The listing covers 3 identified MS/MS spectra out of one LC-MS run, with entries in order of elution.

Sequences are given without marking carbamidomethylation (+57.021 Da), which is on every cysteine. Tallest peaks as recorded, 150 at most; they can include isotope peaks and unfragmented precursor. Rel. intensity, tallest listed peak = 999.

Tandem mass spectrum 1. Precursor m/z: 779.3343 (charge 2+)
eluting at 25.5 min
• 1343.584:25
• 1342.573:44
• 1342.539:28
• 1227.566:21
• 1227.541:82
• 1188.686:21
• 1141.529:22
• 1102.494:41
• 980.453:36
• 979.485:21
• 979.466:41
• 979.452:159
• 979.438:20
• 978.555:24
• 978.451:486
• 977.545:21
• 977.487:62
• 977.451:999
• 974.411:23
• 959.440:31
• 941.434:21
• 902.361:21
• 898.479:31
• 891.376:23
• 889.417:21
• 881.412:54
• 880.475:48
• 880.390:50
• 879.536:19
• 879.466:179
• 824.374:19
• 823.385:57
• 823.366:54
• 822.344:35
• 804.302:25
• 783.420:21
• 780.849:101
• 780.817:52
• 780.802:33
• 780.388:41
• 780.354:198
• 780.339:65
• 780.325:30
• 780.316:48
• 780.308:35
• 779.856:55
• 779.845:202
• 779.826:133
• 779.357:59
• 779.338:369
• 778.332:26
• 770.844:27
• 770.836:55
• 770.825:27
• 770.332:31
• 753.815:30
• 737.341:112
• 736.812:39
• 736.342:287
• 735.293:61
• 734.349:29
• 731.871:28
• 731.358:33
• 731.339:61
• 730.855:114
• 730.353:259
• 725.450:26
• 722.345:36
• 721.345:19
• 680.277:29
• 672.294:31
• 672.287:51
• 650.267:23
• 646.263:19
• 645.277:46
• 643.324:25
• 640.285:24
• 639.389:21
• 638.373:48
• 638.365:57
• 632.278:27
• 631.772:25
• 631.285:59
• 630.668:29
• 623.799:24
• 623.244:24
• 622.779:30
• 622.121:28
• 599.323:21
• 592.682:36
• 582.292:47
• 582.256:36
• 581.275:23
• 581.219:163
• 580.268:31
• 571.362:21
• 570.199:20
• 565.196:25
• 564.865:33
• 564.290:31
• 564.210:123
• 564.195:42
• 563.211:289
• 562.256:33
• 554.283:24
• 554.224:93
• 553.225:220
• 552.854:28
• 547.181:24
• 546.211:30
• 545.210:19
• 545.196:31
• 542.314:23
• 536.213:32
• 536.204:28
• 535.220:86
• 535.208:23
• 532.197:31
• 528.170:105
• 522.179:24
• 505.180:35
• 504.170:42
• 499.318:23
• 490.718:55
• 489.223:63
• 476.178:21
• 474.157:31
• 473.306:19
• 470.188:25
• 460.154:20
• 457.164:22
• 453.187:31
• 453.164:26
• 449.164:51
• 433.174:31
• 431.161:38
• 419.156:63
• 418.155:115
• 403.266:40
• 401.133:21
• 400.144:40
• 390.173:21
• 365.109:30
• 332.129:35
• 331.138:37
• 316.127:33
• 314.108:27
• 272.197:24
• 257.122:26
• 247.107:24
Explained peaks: 736.342 is y6, 823.366 is y7, 880.390 is y8, 977.451 is y9, 489.223 is y9++, 1227.541 is y11, 1342.573 is y12, 418.155 is b4, 581.219 is b5, 735.293 is b7, 535.220 is y4-NH3, 638.365 is y6-H3PO4, 879.466 is y9-H3PO4, 959.440 is y9-H2O, 400.144 is b4-H2O, 401.133 is b4-NH3, 563.211 is b5-H2O, 564.195 is b5-NH3, 804.302 is b8-H2O, 902.361 is b9-NH3, 553.225 is a5, 730.353 is p-H3PO4++, 770.332 is p-H2O++, 419.156 is b4 iso1, 554.224 is a5 iso1, 564.210 is b5-H2O iso1, 730.855 is p-H3PO4++ iso1, 731.358 is p-H3PO4++ iso2, 737.341 is y6 iso1, 770.836 is p-H2O++ iso1, 824.374 is y7 iso1, 880.475 is y9-H3PO4 iso1, 978.451 is y9 iso1, 979.452 is y9 iso2, 980.453 is y9 iso3, 1343.584 is y12 iso1
Leading candidate: SQDSYPGSPSLS(ph)PR
Confidence: fairly high, 85%
Not ruled out: SQDSYPGSPS(ph)LSPR - very low, 15%
Same sequence; the site is what is uncertain.

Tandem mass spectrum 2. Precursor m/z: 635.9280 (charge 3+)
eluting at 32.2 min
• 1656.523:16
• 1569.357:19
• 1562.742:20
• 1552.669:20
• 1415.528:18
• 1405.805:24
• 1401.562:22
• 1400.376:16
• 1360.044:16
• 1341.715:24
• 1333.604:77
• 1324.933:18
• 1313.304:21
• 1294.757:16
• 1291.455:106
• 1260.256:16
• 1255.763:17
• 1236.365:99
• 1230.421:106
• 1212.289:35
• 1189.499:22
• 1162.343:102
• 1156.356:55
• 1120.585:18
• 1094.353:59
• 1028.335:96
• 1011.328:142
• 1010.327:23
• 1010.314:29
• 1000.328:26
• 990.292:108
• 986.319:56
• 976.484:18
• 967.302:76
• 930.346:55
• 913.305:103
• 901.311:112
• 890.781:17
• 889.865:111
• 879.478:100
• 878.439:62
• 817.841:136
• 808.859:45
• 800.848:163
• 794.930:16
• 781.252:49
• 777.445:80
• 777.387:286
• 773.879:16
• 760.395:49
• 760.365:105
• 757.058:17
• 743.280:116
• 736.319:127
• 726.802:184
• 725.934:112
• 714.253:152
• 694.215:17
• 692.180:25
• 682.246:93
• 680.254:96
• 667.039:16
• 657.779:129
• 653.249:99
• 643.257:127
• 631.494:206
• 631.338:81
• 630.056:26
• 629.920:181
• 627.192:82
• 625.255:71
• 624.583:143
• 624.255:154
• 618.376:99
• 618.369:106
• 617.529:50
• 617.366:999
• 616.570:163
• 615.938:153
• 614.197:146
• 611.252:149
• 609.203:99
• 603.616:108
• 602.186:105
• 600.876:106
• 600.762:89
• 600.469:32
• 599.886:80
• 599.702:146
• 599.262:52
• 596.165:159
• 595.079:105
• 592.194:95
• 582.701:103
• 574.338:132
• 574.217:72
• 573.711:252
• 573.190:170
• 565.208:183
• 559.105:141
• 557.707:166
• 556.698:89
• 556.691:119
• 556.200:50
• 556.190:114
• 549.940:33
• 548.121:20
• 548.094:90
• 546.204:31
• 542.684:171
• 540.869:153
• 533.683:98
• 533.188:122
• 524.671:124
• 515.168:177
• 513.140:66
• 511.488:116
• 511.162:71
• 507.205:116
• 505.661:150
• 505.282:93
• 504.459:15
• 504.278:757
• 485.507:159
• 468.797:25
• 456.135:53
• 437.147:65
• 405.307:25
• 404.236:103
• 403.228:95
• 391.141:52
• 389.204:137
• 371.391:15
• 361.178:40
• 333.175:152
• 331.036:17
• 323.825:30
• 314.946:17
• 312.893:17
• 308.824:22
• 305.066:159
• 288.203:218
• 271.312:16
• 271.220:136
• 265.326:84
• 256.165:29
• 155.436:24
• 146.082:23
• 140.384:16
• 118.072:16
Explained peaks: 288.203 is y2, 403.228 is y3, 504.278 is y4, 617.366 is y5, 777.387 is y6, 389.204 is y6++, 878.439 is y7, 808.859 is y12++, 437.147 is b3, 1028.335 is b7, 760.365 is y6-NH3, 657.779 is y10-H2O++, 726.802 is y11-NH3++, 556.200 is b4-H2O, 653.249 is b5-H2O, 1010.327 is b7-H2O, 505.661 is b7-H2O++, 556.190 is b8-H2O++, 556.691 is b8-NH3++, 743.280 is b11-H2O++, 629.920 is p-H2O+++, 592.194 is int HPY(ph)N, 505.282 is y4 iso1, 618.369 is y5 iso1
Leading candidate: ECFHPY(ph)NTCITDLR
Confidence: high, 99%

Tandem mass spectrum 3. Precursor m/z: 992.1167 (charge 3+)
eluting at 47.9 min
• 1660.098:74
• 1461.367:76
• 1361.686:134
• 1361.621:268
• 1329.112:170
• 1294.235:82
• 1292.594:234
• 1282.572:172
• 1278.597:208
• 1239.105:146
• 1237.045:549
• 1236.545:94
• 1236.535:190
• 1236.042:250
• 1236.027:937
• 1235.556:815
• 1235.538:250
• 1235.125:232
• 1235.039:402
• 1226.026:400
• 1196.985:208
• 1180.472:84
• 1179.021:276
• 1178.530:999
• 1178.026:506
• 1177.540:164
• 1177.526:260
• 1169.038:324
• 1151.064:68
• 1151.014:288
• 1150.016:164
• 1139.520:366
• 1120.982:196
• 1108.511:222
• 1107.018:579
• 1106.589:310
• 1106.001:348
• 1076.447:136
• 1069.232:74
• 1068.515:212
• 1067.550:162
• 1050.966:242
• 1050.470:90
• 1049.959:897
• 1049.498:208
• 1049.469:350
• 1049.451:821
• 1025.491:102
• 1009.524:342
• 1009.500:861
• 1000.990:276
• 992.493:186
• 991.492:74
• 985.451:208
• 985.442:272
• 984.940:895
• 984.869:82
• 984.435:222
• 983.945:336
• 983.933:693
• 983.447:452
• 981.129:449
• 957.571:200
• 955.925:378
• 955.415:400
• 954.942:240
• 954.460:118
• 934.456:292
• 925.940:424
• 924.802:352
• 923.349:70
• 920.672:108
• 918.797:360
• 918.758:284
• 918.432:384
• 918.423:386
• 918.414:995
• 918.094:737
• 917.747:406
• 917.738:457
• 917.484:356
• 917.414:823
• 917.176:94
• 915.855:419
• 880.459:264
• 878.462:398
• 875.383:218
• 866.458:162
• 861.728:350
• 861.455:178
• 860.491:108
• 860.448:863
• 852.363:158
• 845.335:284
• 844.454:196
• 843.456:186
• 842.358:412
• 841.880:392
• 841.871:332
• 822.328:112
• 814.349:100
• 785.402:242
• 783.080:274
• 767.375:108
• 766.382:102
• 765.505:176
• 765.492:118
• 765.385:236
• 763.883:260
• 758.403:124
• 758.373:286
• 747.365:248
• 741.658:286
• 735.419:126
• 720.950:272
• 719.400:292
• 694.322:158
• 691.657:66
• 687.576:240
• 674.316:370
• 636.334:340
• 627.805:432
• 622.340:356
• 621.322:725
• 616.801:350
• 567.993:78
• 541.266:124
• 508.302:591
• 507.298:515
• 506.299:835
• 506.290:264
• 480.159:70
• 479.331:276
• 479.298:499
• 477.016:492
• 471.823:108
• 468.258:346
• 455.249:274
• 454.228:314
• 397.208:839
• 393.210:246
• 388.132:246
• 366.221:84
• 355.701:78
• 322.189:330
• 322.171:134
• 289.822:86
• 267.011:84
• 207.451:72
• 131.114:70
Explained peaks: 468.258 is y4, 735.419 is y7, 758.373 is y14++, 841.871 is y15++, 983.447 is y18++, 1177.526 is y22++, 1235.039 is y23++, 917.414 is y26+++, 322.171 is b3, 393.210 is b4, 506.299 is b5, 621.322 is b6, 765.385 is b8, 878.462 is b9, 1009.500 is b10, 1292.594 is b13, 616.801 is y11-H2O++, 934.456 is y18-H3PO4++, 1226.026 is y23-H2O++, 1282.572 is y24-H2O++, 747.365 is b8-H2O, 860.448 is b9-H2O, 1049.498 is b11-NH3, 1361.621 is b14-H3PO4, 397.208 is int PALD, 454.228 is int PALDG, 507.298 is b5 iso1, 766.382 is b8 iso1, 861.455 is b9-H2O iso1, 917.747 is y26+++ iso1, 983.945 is y18++ iso1, 1178.026 is y22++ iso1, 1178.530 is y22++ iso2, 1235.538 is y23++ iso1, 1236.042 is y23++ iso2, 1236.535 is y23++ iso3, 1236.545 is y23++ iso3
Leading candidate: (pyro)-QLPALDGSLMGPES(ph)PPAQEEEAPVSPHK
Confidence: fairly high, 90%

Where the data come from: Organism: Homo sapiens. Sample conditions: strain: HEK293T; material: cell lysate; extract: TiO2 phosphopeptide enrichment. Protein cleavage by trypsin.